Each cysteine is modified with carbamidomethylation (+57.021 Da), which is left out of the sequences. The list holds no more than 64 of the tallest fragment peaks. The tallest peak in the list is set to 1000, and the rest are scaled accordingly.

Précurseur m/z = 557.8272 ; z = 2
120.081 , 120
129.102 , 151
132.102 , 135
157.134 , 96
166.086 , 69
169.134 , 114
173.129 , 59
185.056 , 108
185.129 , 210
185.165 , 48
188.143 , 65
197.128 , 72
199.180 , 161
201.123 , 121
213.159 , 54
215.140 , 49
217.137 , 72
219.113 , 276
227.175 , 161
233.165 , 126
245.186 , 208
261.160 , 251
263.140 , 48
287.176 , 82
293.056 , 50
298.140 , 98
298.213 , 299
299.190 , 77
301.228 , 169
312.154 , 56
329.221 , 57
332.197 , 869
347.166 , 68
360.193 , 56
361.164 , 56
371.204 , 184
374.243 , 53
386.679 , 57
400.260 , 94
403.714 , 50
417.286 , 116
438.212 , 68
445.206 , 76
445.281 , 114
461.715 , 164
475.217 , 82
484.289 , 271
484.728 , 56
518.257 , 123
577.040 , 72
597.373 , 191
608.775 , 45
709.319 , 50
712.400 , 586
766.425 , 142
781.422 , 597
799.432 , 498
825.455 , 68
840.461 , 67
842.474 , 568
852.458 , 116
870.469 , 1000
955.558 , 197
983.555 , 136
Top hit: RVDILDSALL (prob. 0.99)
Calculated mass: 1113.6394 Da
Precursor mass error: +0.4 ppm
Explained intensity: 50%
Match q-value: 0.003
From protein: AFG3-like protein spg-7 (spg-7, Q9N3T5)
Organism: Caenorhabditis elegans
Neutral mass: 1113.640 Da
Specificity: one end was not made by the enzyme
Annotated peaks:
132.102 → y1
227.175 → y2-H2O
245.186 → y2
298.213 → y3-H2O
299.190 → b5²⁺
371.204 → b3
484.289 → b4
597.373 → b5
712.400 → b6
781.422 → b7-H2O
799.432 → b7
842.474 → a8
852.458 → b8-H2O
870.469 → b8
955.558 → a9
983.555 → b9

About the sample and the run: The material is from Caenorhabditis elegans. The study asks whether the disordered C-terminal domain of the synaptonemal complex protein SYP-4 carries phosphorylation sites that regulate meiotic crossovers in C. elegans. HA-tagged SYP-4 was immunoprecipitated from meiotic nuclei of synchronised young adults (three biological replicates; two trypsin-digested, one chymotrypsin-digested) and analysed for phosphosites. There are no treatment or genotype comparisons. Sample details: strain: syp-4::ha(ie29); gfp::cosa-1(meIs8); genotype: HA-tagged SYP-4, GFP-tagged COSA-1; material: meiotic nuclei from germline; time: young adult (48 hours after L1); medium: peptone-enriched nematode growth medium with E. coli OP50; treatment: bait: anti-HA antibody (SYP-4::HA); extract: anti-HA immunoprecipitation, in-gel digestion. Enzymatic digestion was performed using chymotrypsin.